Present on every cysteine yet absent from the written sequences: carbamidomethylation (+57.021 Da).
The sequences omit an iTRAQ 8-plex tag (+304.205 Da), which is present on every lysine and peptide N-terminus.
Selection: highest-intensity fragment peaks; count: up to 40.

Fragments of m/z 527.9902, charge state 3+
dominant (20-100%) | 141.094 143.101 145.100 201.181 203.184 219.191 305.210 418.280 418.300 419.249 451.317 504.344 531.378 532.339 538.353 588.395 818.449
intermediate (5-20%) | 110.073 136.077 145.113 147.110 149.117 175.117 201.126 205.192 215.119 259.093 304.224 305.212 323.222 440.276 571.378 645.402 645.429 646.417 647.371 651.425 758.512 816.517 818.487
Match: IIDGDILSK
How sure: 55%
Other possibilities: IIGIDIDSK (40%)
The evidence is split between these peptides.
Fragment annotation, taking the likeliest candidate: 305.212 [tag ion] | 418.300 [b1+] | 440.276 [y5++] | 451.317 [y1+] | 531.378 [b2+] | 538.353 [y2+] | 646.417 [b3+] | 651.425 [y3+] | 818.449 [b5+]

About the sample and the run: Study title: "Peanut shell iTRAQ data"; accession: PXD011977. This one is from Arachis hypogaea. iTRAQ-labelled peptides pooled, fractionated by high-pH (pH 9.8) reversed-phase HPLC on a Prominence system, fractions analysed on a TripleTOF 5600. Sample details: run type: fraction series; material: shell; extract: high-pH reversed-phase peptide fraction; itraq channels: mixed treatment conditions. Proteins were digested with trypsin. Mass spectrometer used: TripleTOF 5600.